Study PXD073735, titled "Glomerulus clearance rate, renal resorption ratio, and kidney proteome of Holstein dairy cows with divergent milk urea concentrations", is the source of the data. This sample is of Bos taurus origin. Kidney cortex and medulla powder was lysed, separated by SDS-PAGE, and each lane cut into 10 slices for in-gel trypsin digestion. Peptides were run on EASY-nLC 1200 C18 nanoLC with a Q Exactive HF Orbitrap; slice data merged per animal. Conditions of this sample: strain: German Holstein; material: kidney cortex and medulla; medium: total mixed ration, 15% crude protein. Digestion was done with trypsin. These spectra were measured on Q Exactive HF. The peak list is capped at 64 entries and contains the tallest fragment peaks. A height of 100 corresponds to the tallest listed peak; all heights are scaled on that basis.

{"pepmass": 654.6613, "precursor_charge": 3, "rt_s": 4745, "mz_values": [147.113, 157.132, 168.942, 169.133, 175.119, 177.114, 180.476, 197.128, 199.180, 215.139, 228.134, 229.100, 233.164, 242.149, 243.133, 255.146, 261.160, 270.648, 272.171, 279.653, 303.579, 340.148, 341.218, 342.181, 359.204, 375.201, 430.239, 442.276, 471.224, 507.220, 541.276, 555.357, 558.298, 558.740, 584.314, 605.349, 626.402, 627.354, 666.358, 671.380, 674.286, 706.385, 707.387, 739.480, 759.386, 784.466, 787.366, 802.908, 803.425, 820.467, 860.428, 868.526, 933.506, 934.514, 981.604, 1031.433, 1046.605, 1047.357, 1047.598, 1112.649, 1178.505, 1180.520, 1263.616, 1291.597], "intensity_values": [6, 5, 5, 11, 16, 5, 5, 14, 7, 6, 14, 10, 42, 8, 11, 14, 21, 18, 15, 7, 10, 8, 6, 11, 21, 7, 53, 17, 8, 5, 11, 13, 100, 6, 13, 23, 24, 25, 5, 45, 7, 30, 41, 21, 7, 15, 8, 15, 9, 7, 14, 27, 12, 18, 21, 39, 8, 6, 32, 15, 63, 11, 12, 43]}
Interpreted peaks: 175.119 y1; 272.171 y2; 359.204 y3; 430.239 y4; 558.298 y5; 279.653 y5++; 671.380 y6; 784.466 y7; 666.358 y11++; 759.386 y12++; 802.908 y13++; 860.428 y14++; 243.133 b2; 787.366 b6; 1031.433 b8; 1178.505 b9; 1291.597 b10; 255.146 y2-NH3; 342.181 y3-NH3; 541.276 y5-NH3; 270.648 y5-H2O++; 340.148 b3-H2O; 507.220 b8-H2O++; 215.139 a2; 233.164 int FL-CO; 242.149 int IQ; 261.160 int FL
Best candidate: [+27.9949]-TLDSWRDEFLIQASPR, 80%
Measured neutral mass: 1960.962 Da